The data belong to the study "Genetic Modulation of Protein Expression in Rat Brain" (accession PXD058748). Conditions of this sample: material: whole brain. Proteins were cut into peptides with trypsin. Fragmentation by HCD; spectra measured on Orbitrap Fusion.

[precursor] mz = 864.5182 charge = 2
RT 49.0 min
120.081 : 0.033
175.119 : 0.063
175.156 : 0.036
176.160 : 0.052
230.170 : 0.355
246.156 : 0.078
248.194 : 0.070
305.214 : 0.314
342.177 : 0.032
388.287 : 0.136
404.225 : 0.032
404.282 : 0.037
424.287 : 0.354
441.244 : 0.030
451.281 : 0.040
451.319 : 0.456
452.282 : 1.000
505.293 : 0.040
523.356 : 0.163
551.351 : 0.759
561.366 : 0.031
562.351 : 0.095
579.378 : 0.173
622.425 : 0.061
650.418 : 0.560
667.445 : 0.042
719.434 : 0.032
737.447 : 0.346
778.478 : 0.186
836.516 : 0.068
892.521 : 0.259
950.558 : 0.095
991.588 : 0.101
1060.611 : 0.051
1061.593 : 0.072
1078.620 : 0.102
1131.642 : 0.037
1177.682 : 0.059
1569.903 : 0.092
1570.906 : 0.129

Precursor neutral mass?
1727.022 Da, found by subtracting 1.00728 from the m/z and multiplying the difference by 2.

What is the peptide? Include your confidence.
(tmtpro)-FVVQNVSAQK(tmtpro) [99%]

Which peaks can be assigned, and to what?
451.319,y1
579.378,y2
737.447,y4
836.516,y5
950.558,y6
1177.682,y8
452.282,b1
551.351,b2
650.418,b3
778.478,b4
892.521,b5
991.588,b6
1078.620,b7
561.366,y2-H2O
562.351,y2-NH3
719.434,y4-H2O
1060.611,b7-H2O
1061.593,b7-NH3
1131.642,b8-H2O
424.287,a1
523.356,a2
622.425,a3
342.177,internal VQN
441.244,internal VVQN
120.081,imm(F)
305.214,tag ion

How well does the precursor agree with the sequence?
That is an error of -0.5 ppm, since the calculated m/z is 864.5186.